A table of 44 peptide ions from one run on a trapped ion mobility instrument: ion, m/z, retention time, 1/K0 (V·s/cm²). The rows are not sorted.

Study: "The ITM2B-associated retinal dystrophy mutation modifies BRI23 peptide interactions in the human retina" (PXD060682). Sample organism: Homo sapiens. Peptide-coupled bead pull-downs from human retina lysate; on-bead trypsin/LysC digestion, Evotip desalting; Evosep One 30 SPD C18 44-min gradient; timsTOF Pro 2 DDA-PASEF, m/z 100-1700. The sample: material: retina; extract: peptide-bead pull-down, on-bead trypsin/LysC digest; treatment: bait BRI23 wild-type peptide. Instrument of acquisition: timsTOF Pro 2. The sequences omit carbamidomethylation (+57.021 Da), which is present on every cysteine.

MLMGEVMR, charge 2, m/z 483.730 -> 1/K0 0.846, RT 23.7 min
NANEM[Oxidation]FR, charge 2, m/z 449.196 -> 1/K0 0.788, RT 12.5 min
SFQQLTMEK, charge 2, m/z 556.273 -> 1/K0 0.885, RT 19.9 min
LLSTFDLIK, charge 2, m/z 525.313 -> 1/K0 0.865, RT 35.9 min
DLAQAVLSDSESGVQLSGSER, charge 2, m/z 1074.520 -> 1/K0 1.217, RT 35.3 min
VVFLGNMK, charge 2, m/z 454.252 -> 1/K0 0.788, RT 25.9 min
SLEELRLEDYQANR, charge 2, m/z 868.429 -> 1/K0 1.121, RT 25.5 min
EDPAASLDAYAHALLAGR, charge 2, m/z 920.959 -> 1/K0 1.186, RT 42.2 min
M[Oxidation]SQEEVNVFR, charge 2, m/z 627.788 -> 1/K0 0.909, RT 21.7 min
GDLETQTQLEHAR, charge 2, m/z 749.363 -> 1/K0 1.047, RT 12.6 min
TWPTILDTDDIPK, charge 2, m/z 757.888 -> 1/K0 1.081, RT 37.1 min
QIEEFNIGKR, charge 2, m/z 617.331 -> 1/K0 0.953, RT 18.0 min
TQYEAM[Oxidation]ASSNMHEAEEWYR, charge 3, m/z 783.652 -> 1/K0 0.934, RT 24.0 min
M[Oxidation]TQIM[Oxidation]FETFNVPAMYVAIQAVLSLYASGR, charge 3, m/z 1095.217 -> 1/K0 1.236, RT 42.5 min
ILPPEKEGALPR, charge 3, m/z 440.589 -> 1/K0 0.793, RT 15.8 min
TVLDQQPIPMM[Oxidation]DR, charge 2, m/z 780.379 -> 1/K0 1.038, RT 29.9 min
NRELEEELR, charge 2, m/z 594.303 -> 1/K0 0.928, RT 12.5 min
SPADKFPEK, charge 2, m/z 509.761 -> 1/K0 0.812, RT 8.7 min
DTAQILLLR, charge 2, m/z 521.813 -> 1/K0 0.886, RT 33.4 min
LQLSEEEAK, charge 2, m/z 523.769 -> 1/K0 0.885, RT 12.7 min
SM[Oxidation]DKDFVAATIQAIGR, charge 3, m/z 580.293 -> 1/K0 0.885, RT 35.3 min
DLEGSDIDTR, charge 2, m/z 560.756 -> 1/K0 0.884, RT 12.4 min
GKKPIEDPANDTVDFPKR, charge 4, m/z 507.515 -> 1/K0 0.846, RT 14.4 min
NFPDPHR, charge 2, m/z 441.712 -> 1/K0 0.773, RT 9.3 min
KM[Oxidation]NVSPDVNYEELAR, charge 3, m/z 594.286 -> 1/K0 0.820, RT 21.1 min
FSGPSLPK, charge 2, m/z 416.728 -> 1/K0 0.756, RT 18.4 min
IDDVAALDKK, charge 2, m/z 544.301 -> 1/K0 0.894, RT 12.8 min
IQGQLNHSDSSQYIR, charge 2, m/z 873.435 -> 1/K0 1.061, RT 13.0 min
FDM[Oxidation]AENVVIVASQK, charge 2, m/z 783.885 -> 1/K0 1.041, RT 26.5 min
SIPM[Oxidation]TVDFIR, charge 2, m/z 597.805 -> 1/K0 0.904, RT 31.1 min
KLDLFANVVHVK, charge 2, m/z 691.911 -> 1/K0 1.047, RT 30.7 min
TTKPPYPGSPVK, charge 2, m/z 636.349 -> 1/K0 0.950, RT 11.5 min
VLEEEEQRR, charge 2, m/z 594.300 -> 1/K0 0.904, RT 6.6 min
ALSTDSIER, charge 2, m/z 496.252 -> 1/K0 0.840, RT 12.3 min
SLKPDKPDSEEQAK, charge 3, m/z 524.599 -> 1/K0 0.827, RT 5.7 min
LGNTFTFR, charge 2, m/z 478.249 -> 1/K0 0.801, RT 23.7 min
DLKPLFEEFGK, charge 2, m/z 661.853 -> 1/K0 0.972, RT 36.0 min
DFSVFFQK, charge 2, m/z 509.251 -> 1/K0 0.837, RT 36.6 min
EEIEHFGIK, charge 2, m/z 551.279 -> 1/K0 0.881, RT 17.8 min
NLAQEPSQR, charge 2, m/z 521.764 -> 1/K0 0.834, RT 7.4 min
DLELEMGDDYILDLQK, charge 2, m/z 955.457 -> 1/K0 1.167, RT 41.6 min
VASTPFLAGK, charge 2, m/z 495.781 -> 1/K0 0.811, RT 20.5 min
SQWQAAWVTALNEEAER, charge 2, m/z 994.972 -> 1/K0 1.166, RT 39.5 min
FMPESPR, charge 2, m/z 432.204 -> 1/K0 0.810, RT 12.4 min